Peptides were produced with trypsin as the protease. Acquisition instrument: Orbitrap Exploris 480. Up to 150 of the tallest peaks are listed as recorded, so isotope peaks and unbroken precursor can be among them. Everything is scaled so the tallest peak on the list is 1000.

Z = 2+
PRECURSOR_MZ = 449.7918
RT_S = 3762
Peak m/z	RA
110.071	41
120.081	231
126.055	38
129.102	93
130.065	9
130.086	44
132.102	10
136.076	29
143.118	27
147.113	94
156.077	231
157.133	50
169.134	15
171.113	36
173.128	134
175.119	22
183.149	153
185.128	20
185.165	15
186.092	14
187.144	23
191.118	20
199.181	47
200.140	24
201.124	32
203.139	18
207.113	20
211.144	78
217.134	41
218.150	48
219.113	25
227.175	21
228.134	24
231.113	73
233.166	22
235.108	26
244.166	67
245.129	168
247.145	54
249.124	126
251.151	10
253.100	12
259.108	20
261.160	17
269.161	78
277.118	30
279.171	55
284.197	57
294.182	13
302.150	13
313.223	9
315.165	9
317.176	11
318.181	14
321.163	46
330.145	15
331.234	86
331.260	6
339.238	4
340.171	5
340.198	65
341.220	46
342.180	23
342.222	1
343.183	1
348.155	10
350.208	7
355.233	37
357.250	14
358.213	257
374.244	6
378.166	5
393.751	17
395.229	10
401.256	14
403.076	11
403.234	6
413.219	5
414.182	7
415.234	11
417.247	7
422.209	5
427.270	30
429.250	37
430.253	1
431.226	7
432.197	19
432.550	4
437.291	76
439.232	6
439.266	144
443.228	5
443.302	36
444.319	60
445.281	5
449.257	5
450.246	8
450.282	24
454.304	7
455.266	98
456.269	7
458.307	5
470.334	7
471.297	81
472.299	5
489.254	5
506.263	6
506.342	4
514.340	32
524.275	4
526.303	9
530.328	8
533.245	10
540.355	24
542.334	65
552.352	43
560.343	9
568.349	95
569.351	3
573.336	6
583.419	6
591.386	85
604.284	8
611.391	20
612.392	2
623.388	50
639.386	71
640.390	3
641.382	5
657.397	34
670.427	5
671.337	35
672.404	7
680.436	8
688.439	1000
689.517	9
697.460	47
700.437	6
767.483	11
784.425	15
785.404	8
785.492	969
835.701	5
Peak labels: 688.44: y(6) | 785.49: y(7) | 358.21: internal PFI | 120.08: imm F | 245.13: internal PF | 183.15: a(2) | 455.27: b(4) | 568.35: b(5) | 147.11: y(1) | 129.10: y(1)-18 | 331.23: y(3) | 591.39: y(5) | 471.30: internal PFII | 211.14: b(2) | 639.39: internal PPFIIA | 542.33: internal PFIIA | 444.32: y(4) | 157.13: internal IA-28 | 218.15: y(2) | 199.18: internal II-28 | 130.09: y(1)-17 | 217.13: internal PF-28 | 201.12: y(2)-17 | 427.27: a(4) | 540.36: a(5) | 200.14: y(2)-18 | 342.18: internal PPF | 233.17: internal FI-28 | 227.18: internal II | 185.13: internal IA | 261.16: internal FI | 313.22: y(3)-18 | 456.27: b(4) isotope | 374.24: internal FII | 445.28: internal FIIA | 472.30: internal PFII isotope | 640.39: internal PPFIIA isotope | 569.35: b(5) isotope | 343.18: internal PPF isotope
ID: IPPFIIAK
Certainty: 99%
Modified residues: none | Matched intensity: 62% | Backbone bonds with an ion: 7 of 7 | Observed mass: 897.569 Da | Order not fixed by the main ion series: none